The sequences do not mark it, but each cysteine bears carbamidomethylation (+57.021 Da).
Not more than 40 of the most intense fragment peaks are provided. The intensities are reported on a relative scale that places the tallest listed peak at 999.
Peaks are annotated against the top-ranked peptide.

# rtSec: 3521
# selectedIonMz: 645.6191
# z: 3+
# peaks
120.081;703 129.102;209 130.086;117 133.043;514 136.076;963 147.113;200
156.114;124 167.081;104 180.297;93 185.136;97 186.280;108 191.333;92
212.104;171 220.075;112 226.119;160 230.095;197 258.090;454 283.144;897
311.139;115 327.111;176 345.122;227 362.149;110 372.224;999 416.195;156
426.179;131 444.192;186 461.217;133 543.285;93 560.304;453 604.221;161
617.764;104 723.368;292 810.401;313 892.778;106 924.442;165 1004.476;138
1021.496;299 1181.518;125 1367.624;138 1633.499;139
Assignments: y1 +K = 147.113; y3 +PQ = 372.224; y5 +ST = 560.304; y6 +Y = 723.368; y7 +S = 810.401; y8 +N = 924.442; y9 +P = 1021.496; y10 +C = 1181.518; y12 +SV = 1367.624; b2 +FY = 311.139; y1-H2O = 129.102; y1-NH3 = 130.086; y9-NH3 = 1004.476; a2 = 283.144; internal-PN = 212.104; internal-PQ = 226.119; internal-PC-CO = 230.095; internal-PC = 258.090; internal-PCS-H2O = 327.111; internal-PCS = 345.122; internal-PCSV = 444.192; internal-PCSVC = 604.221; imm F = 120.081; imm C(cam) = 133.043; imm Y = 136.076
Rank 1: FYPCSVCPNSYSTPQK
Reliability: near certain
Elemental formula: C85H123N21O27S2
Calculated monoisotopic mass: 1933.8339 Da
Mass error: +0.8 ppm
Share of listed intensity explained: 83%
Bonds covered: 10 of 15
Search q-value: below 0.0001
Protein: Zinc finger protein Xfin-like (LOC113504581, A0A7E5WRG6)
Location: 913-928
Taxon: Trichoplusia ni
Measured neutral mass: 1933.835 Da

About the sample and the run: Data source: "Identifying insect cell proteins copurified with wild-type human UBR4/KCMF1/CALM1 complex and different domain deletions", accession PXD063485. Species sampled: Trichoplusia ni. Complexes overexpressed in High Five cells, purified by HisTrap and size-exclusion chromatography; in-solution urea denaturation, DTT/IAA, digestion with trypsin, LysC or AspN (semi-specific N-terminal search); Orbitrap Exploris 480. Digestion: trypsin. Recorded with HCD fragmentation (instrument: Orbitrap Exploris 480).